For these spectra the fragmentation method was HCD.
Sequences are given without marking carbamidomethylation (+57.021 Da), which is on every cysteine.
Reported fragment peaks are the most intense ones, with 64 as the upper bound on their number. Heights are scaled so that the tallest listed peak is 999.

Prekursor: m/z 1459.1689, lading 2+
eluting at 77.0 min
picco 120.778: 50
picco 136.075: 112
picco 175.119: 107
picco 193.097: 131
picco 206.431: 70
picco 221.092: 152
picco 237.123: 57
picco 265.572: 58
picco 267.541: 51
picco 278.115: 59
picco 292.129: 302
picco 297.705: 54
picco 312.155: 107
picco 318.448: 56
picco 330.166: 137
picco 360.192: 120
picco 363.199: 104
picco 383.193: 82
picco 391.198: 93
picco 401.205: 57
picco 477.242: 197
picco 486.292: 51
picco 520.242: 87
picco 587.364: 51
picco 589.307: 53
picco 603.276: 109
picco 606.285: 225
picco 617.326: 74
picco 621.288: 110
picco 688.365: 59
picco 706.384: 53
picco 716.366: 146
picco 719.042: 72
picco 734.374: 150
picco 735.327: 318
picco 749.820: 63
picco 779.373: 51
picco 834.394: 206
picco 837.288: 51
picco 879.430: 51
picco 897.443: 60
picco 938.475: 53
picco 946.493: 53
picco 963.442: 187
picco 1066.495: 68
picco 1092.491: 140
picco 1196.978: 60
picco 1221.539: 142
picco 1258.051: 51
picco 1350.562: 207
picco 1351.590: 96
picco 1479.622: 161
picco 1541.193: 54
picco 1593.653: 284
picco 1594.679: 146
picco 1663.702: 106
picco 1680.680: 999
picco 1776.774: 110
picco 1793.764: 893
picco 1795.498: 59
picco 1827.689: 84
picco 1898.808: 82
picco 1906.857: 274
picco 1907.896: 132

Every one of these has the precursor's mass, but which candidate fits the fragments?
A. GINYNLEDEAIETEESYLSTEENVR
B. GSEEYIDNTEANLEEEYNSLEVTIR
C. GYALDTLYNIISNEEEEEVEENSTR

Result: C, GYALDTLYNIISNEEEEEVEENSTR. b and y ions matched in the spectrum: 2 for A, 1 for B and 21 for C.

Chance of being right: 99%
Peaks accounted for:
175.12  y1
363.20  y3
477.24  y4
606.29  y5
735.33  y6
834.39  y7
963.44  y8
1092.49  y9
1221.54  y10
1350.56  y11
1479.62  y12
1593.65  y13
1680.68  y14
1793.76  y15
1906.86  y16
221.09  b2
292.13  b3
520.24  b5
621.29  b6
734.37  b7
897.44  b8
603.28  b6-H2O
716.37  b7-H2O
879.43  b8-H2O
193.10  a2
278.12  internal YN
312.16  internal LDT-H2O
330.17  internal LDT
391.20  internal LYN
401.21  internal ALDT
136.08  Imm-Y